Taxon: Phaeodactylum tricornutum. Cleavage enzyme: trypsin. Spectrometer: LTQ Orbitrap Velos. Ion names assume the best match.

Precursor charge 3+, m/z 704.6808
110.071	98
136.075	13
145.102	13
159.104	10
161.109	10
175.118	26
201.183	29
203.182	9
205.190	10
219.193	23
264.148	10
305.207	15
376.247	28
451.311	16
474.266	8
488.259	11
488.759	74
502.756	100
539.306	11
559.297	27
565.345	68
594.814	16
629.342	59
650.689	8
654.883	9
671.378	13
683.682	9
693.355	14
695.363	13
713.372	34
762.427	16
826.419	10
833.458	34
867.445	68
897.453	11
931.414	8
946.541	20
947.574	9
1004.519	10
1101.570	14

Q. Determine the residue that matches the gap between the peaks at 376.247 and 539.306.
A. Here the gap is 163.059, a match for tyrosine (Y) with its residue mass of 163.063.

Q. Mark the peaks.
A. {"b7++": 502.756, "imm. H": 110.071, "b6": 867.445, "y5-CH4SO": 565.345, "y5": 629.342, "b4": 713.372, "b1": 376.247, "b8++": 559.297, "y1": 175.118, "b9++": 594.814, "b11-H3PO4++": 693.355, "imm. Y": 136.075, "b4-H2O": 695.363, "b2": 539.306, "y8-H3PO4": 897.453, "y7-H3PO4": 826.419}

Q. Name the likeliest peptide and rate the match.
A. {"[+304.2054]-AYSSPGHLAQS[+79.9663]PPIM[+15.9949]R": 0.99}

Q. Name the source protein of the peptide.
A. PSP1 C-terminal domain-containing protein (PHATR_43996, B5Y510), residues 192 to 207.

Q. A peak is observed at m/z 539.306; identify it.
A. What appears at m/z 539.306 is b2, namely the first 2 residues (AY), charge 1+.

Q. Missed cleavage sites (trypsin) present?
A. Zero.

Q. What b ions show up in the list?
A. b1, b2, b4, b6, b7, b8 and b9.